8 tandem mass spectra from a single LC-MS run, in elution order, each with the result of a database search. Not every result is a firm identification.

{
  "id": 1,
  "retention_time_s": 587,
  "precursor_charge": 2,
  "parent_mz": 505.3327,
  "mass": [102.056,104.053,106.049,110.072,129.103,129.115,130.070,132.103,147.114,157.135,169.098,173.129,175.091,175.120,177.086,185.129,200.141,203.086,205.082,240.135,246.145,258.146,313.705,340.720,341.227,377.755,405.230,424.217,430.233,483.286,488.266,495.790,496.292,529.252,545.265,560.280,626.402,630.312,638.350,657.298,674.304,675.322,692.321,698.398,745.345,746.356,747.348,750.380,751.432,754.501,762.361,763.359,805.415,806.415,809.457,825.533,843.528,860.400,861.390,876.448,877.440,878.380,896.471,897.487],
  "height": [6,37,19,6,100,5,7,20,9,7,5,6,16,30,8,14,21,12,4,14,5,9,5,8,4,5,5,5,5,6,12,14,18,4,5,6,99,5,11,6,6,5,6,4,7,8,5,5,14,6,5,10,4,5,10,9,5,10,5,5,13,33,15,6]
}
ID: LAAKPAVALR (good)
Residues the ladder does not order: L1-A2, P5-L9
Ions assigned: imm R at 129.115, a2 at 157.135, y1 at 175.120, b2 at 185.129, y6++ at 313.705, y7++ at 377.755, y6 at 626.402, y7 at 754.501, y8 at 825.533

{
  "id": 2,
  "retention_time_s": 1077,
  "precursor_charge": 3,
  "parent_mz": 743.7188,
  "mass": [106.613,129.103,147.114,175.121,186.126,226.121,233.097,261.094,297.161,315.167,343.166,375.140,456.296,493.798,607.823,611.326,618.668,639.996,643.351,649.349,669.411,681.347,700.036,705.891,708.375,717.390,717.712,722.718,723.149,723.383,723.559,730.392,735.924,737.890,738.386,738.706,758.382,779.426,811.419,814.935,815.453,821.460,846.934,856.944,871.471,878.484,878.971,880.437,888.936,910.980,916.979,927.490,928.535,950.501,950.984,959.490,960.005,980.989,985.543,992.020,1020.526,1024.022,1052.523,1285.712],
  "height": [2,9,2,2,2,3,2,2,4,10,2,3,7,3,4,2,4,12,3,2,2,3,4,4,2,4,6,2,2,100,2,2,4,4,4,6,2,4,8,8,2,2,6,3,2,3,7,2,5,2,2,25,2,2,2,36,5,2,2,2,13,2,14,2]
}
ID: MENVNDLKPSDIGRAGGQVTK (good)
Residues the ladder does not order: M1-E2, D6-K8, P9-D11, I12-T20
Ions assigned: y1-H2O at 129.103, y1 at 147.114, a2 at 233.097, b2 at 261.094, b3 at 375.140, y10++ at 493.798, y13++ at 643.351, y16++ at 821.460, y17++ at 878.484, y13 at 1285.712

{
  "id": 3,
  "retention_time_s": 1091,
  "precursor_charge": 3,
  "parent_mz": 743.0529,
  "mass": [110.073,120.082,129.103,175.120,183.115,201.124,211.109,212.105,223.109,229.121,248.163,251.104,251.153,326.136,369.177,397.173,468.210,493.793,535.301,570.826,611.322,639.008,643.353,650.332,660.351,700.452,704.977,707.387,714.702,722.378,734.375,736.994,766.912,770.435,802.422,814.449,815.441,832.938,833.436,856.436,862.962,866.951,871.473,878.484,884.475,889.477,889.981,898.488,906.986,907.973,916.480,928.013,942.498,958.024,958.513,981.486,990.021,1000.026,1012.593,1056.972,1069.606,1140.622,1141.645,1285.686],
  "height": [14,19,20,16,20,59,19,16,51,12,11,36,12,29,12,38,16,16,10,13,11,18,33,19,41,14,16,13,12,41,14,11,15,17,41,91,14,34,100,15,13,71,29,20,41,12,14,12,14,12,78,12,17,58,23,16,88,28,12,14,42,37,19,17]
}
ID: EVDAANPNYLAGPNTPNKITK (good)
Residues the ladder does not order: E1-V2, P7-L10, P13-T15, P16-I19, T20-K21
Ions assigned: y1-H2O at 129.103, a2 at 201.124, b2-H2O at 211.109, b2 at 229.121, y2 at 248.163, b3-H2O at 326.136, b4-H2O at 397.173, b5-H2O at 468.210, y10++ at 535.301, y11++ at 570.826, y6 at 700.452, y15++ at 814.449, y16-NH3++ at 862.962, y16++ at 871.473, y8-NH3 at 898.488, y17++ at 906.986, y18++ at 942.498, b19-H2O++ at 981.486, y19++ at 1000.026, y9 at 1012.593, y10 at 1069.606, y11 at 1140.622

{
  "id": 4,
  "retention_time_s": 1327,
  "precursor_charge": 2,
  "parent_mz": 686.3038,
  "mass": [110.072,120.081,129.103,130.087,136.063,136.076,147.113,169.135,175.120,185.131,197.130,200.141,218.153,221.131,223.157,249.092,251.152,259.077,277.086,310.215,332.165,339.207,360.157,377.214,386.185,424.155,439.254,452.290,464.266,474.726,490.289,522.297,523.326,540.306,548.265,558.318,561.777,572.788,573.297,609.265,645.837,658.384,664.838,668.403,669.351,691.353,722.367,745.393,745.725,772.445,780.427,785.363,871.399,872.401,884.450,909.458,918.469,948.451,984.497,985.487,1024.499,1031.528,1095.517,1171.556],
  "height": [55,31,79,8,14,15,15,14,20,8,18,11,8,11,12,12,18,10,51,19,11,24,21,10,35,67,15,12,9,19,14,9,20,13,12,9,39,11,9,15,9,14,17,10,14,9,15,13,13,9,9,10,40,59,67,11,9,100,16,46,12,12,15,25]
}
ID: M(+15.99)EFPELTEM(+15.99)GR (good)
Residues the ladder does not order: M1-E2, P4-L6, T7-G10
Ions assigned: imm F at 120.081, y1 at 175.120, a2 at 249.092, b2-H2O at 259.077, b2 at 277.086, b3-CH4SO at 360.157, b3 at 424.155, y8++ at 474.726, y9++ at 548.265, y5 at 609.265, y8-CH4SO at 884.450, y8 at 948.451, y9 at 1095.517

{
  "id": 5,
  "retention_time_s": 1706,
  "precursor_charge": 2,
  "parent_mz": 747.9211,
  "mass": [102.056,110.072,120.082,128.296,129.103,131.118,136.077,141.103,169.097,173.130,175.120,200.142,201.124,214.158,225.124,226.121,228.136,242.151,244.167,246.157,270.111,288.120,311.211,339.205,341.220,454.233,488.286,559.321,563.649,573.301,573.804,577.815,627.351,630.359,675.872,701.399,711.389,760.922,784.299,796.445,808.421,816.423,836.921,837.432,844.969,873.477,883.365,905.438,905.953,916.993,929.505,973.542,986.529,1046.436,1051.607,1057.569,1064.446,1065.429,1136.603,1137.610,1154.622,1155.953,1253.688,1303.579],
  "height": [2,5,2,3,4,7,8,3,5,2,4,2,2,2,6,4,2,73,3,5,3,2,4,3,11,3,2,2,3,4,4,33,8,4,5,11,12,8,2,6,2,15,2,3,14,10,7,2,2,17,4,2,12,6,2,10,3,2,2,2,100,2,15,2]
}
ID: IQVPAGIDAAALEAR (firm)
Residues the ladder does not order: I1-Q2, L12-E13
Ions assigned: imm E at 102.056, int. PA-CO at 141.103, int. PA at 169.097, y1 at 175.120, int. QV-CO at 200.142, a2 at 214.158, b2-NH3 at 225.124, int. PAG at 226.121, int. QV at 228.136, b2 at 242.151, y2 at 246.157, int. PAGI at 339.205, b3 at 341.220, int. PAGID at 454.233, y4 at 488.286, y5 at 559.321, y12++ at 577.815, y13++ at 627.351, y6 at 630.359, y7 at 701.399, y8 at 816.423, y9 at 929.505, y10 at 986.529, y11 at 1057.569, y12-H2O at 1136.603, y12-H2O iso1 at 1137.610, y12 at 1154.622, y13 at 1253.688

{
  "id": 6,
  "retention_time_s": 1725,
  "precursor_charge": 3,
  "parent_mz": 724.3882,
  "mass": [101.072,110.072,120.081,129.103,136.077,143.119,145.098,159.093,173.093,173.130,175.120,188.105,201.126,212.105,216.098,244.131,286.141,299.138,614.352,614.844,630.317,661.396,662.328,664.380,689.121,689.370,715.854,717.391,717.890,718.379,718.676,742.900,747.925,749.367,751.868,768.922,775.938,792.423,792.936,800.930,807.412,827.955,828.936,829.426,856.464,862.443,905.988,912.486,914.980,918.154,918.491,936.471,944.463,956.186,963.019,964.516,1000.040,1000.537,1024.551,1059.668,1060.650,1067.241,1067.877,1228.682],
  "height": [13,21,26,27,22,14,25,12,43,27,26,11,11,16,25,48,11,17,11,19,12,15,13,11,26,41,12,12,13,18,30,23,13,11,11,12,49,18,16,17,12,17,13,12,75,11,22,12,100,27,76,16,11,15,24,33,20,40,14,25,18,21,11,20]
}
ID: TAAVDYGGDYVSSVKKIIER (good)
Residues the ladder does not order: T1-A2, D5-Y6, G7-D9, Y10-V11, S12-E19
Ions assigned: imm Y at 136.077, a2 at 145.098, b2 at 173.093, y1 at 175.120, b3 at 244.131, int. AVD at 286.141, y11++ at 661.396, p-H2O+++ at 718.379, y14++ at 775.938, y16-H2O++ at 905.988, y16++ at 914.980, y17++ at 964.516, y18++ at 1000.040, y18++ iso1 at 1000.537, y9 at 1059.668

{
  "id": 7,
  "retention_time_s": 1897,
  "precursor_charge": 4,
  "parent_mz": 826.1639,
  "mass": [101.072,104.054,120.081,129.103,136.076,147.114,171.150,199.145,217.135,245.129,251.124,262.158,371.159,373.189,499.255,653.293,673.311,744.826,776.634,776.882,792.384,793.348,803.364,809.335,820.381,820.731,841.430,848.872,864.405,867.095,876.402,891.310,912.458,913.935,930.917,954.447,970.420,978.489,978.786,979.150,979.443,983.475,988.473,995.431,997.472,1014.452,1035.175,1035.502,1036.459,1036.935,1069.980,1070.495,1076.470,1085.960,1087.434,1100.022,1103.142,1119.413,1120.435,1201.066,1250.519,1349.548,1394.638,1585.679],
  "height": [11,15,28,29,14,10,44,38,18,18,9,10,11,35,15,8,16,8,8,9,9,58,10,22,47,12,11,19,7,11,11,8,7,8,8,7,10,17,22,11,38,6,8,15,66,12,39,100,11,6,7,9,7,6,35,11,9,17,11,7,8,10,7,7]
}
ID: VVIGGNYVDESVRDYVKADYFAHNASDAVK (tentative)
Ions assigned: imm F at 120.081, y1-H2O at 129.103, imm Y at 136.076, y1 at 147.114, a2 at 171.150, b2 at 199.145, y28++++ at 776.634, y28++++ iso1 at 776.882, y8 at 841.430, y23+++ at 867.095, y9 at 912.458, y27+++ at 997.472, y28+++ at 1035.175, y18++ at 1035.502

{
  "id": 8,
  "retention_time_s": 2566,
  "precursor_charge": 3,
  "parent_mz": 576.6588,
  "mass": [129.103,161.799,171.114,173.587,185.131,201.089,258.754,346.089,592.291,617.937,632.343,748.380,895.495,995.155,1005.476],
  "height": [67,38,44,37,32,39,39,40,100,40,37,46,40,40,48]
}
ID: GLLAALALGAEGVQMGTR (tentative)
Ions assigned: b2 at 171.114, y5 at 592.291, y7 at 748.380, y10 at 1005.476

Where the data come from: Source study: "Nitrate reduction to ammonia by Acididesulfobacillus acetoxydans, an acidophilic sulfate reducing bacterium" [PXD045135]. Source organism: Acididesulfobacillus acetoxydans. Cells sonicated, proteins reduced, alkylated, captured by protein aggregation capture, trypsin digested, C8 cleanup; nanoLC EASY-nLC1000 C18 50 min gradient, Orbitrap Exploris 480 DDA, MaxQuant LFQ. Conditions of this sample: strain: DSM 29876; material: cells; medium: anoxic basal medium with glycerol and yeast extract; time: mid-exponential phase; treatment: sulfate as electron acceptor (20 mM sulfate). Digestion of the proteins employed trypsin. The spectra come from Orbitrap Exploris 480, and fragmentation was by HCD.